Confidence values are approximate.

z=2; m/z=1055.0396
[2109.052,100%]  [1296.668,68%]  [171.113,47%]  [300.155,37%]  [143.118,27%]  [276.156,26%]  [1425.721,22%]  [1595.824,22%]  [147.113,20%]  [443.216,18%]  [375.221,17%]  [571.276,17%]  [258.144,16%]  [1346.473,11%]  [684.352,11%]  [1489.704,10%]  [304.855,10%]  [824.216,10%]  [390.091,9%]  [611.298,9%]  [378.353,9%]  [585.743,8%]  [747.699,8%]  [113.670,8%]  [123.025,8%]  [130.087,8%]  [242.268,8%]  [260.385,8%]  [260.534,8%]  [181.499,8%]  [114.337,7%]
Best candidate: AVEE(me)AGIEPVDRPEIDVEK
Confidence: very likely
Could also be: none
Modifications: methylation on E4; Formula: C91H149N23O34; Theoretical neutral mass: 2108.0637 Da; Mass error: +0.4 ppm; Backbone bonds with an ion: 10 of 18; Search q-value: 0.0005; Protein: Trigger factor (tig, P80698); Protein's organism: Bacillus subtilis; Neutral mass: 2108.065 Da
Annotated peaks: y1 = 147.113, y2 = 276.156, y3 = 375.221, y11 = 1296.668, y12 = 1425.721, y14 = 1595.824, b2 = 171.113, b3 = 300.155, b4 = 443.216, b6 = 571.276, b7 = 684.352, y1-NH3 = 130.087, y2-H2O = 258.144, b14-NH3 = 1489.704, a2 = 143.118

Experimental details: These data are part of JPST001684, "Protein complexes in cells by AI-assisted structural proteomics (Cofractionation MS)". In terms of species, the sample is from Bacillus subtilis subsp. subtilis str. 168. B. subtilis 168 cells crosslinked in cell with DSSO or untreated, lysed, native size-exclusion co-fractionation, trypsin digestion, C18 cleanup; label-free LC-MS/MS on Q Exactive HF with Ultimate 3000, 90 min gradient; MaxQuant peak lists. The sample: strain: 168. Digestion was done with trypsin.